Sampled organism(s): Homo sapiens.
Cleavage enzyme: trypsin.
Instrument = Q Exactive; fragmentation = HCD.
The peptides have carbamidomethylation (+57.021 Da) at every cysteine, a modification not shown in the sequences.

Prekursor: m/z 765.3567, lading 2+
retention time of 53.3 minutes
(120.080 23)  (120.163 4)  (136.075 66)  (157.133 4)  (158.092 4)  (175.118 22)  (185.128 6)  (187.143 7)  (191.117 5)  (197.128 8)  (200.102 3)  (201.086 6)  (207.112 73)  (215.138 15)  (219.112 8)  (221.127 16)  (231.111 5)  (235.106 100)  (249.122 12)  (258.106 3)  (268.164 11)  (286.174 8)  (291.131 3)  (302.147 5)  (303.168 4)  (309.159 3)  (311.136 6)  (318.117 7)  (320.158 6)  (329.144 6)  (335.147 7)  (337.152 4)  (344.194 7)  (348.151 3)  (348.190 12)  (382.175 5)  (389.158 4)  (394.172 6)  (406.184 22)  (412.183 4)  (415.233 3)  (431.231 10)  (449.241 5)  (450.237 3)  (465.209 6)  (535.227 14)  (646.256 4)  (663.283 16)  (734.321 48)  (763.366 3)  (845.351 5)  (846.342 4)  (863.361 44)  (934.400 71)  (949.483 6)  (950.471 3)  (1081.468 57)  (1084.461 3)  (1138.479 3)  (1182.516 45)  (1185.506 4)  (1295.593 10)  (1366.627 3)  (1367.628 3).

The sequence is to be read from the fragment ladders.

Charge 2+ and m/z 765.3567 put the neutral mass of the precursor at 1528.699 Da.

Take water plus a proton (19.018) as the start and read the y series from the C-terminus:
y1 175.118: +156.100 = R
y2 335.147: +160.029 = C(+57.02)
y3 406.184: +71.037 = A
y4 535.227: +129.043 = E
y5 663.283: +128.056 = Q
y6 734.321: +71.038 = A
y7 863.361: +129.040 = E
y8 934.400: +71.039 = A
y9 1081.468: +147.068 = F
y10 1182.516: +101.048 = T
y11 1295.593: +113.077 = L/I
y12 1366.627: +71.034 = A
From the last y ion to the intact peptide (MH+): 163.08 = Y

Reading the b ions from the N-terminus, with a proton (1.007) as the start:
b2 235.106: +234.099 = maybe A + Y, or F + S, or H + P; order not shown
b3 348.190: +113.084 = L/I
b4 449.241: +101.051 = T

Match = YALTFAEAQEACR, mass (calc.) = 1528.698 Da. The masses do not tell L from I, so that choice is not read from the ladders.

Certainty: 0.99
Labelled peaks:
* 175.12 = y1
* 335.15 = y2
* 406.18 = y3
* 535.23 = y4
* 663.28 = y5
* 734.32 = y6
* 863.36 = y7
* 934.40 = y8
* 1081.47 = y9
* 1182.52 = y10
* 1295.59 = y11
* 1366.63 = y12
* 235.11 = b2
* 348.19 = b3
* 449.24 = b4
* 158.09 = y1-17
* 389.16 = y3-17
* 646.26 = y5-17
* 845.35 = y7-18
* 846.34 = y7-17
* 431.23 = b4-18
* 207.11 = a2
* 157.13 = int AL-28
* 185.13 = int AL
* 187.14 = int LT-28
* 191.12 = int FA-28
* 197.13 = int LT-18
* 200.10 = int AQ
* 201.09 = int AE
* 215.14 = int LT
* 219.11 = int FA
* 221.13 = int TF-28
* 231.11 = int TF-18
* 249.12 = int TF
* 258.11 = int QE
* 268.16 = int ALT-18
* 286.17 = int ALT
* 302.15 = int TFA-18
* 311.14 = int EAQ-18
* 320.16 = int TFA
* 329.14 = int EAQ
* 348.15 = int FAE
* 120.08 = immonium F
* 136.08 = immonium Y
* 1367.63 = y12 isotope